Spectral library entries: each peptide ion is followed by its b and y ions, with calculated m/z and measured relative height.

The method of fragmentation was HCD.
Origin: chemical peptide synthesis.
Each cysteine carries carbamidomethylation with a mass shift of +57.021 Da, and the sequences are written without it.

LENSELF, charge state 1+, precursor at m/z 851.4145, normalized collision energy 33
166.086	9	y1
243.134	100	b2
279.170	14	y2
357.177	51	b3
444.209	54	b4
573.251	33	b5
686.336	5	b6

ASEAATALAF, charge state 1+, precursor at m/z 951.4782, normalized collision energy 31
288.119	91	b3
359.156	100	b4
430.193	56	b5
531.241	97	b6
602.278	97	b7
715.362	44	b8

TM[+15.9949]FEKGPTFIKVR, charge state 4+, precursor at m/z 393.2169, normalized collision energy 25
175.119	7	y1
201.645	2	y3++
249.090	13	b2
258.187	5	y4++
274.187	19	y2
287.517	10	y7+++
306.524	10	y8+++
331.721	5	y5++
349.222	6	y9+++
382.245	11	y6++
392.236	2	y10+++
396.159	5	b3
402.282	36	y3
430.771	22	y7++
441.259	100	y11+++
454.713	2	b8++
459.282	48	y8++
490.271	64	y12+++
515.366	18	y4
523.329	28	y9++
525.201	4	b4
528.247	2	b9++
587.851	12	y10++
661.385	3	y11++
662.435	9	y5
763.482	5	y6
917.557	3	y8